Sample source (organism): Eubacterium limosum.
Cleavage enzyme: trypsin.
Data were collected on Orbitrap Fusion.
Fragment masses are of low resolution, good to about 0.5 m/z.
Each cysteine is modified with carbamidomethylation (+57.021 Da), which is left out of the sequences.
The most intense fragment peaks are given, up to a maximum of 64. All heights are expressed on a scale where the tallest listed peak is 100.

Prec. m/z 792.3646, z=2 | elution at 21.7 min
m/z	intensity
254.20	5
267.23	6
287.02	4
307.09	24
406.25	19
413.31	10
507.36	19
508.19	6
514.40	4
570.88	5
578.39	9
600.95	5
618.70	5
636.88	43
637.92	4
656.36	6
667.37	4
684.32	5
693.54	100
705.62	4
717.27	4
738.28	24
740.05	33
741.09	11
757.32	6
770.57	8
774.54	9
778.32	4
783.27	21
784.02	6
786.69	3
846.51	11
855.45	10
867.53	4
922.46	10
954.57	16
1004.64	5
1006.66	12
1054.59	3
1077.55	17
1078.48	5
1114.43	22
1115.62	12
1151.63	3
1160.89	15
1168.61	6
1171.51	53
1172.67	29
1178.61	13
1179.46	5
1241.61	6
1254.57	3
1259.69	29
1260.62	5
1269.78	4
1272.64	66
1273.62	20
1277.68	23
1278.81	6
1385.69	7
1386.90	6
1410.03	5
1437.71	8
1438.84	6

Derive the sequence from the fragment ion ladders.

From precursor m/z 792.3646 and charge 2+, the neutral mass comes to 1582.715 Da.

y ions, from the C-terminus, starting at water plus a proton (19.018):
y2 307.09: +288.07 = a gap consistent with C(+57.02) + K/Q
y3 406.25: +99.16 = V
y4 507.36: +101.11 = T
y5 578.39: +71.03 = A
y6 738.28: +159.89 = C(+57.02)
y7 867.53: +129.25 = E
y8 954.57: +87.04 = S
y9 1114.43: +159.86 = C(+57.02)
y10 1171.51: +57.08 = G
y11 1272.64: +101.13 = T
y12 1385.69: +113.05 = L/I
Subtract the last y ion from the whole peptide (MH+): 198.03 = a gap consistent with P + T, or V + V

The b series goes from the N-terminus, and its starting value is a proton (1.007):
b? 413.31: +412.30 = a stretch of undetermined residues
b? 846.51: +433.20 = a stretch of undetermined residues
b? 1006.66: +160.15 = C(+57.02)
b? 1077.55: +70.89 = A
b? 1178.61: +101.06 = T
b? 1277.68: +99.07 = V
b? 1437.71: +160.03 = C(+57.02)
Subtracting water and the last b ion from MH+: 128.00 = K/Q

These steps get as far as [198.03 Da]LTGCSECATVC(K/Q), leaving the gaps open. L stands for leucine or isoleucine, which have the same mass.

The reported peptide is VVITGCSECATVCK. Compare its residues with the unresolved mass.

198.03 = VV (calculated 198.137)
The whole peptide comes to 1582.715 Da, against 1582.715 measured.

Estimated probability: 99%
Peaks accounted for:
693.54	y12²⁺
1272.64	y11
1171.51	y10
636.88	y11²⁺
1172.67	y10 M+1
1259.69	b12-H2O
307.09	y2
738.28	y6
1277.68	b12
1114.43	y9
783.27	prec-H2O²⁺
1273.62	y11 M+1
406.25	y3
507.36	y4
1077.55	b10
954.57	y8
1178.61	b11
1006.66	b9
1115.62	y9 M+1
846.51	b8
413.31	b4
578.39	y5
1437.71	b13
1385.69	y12
1278.81	b12 M+1
508.19	y4 M+1
1438.84	b13 M+1
1260.62	b12-H2O M+1
1078.48	b10 M+1
1179.46	b11 M+1
867.53	y7
1254.57	y11-H2O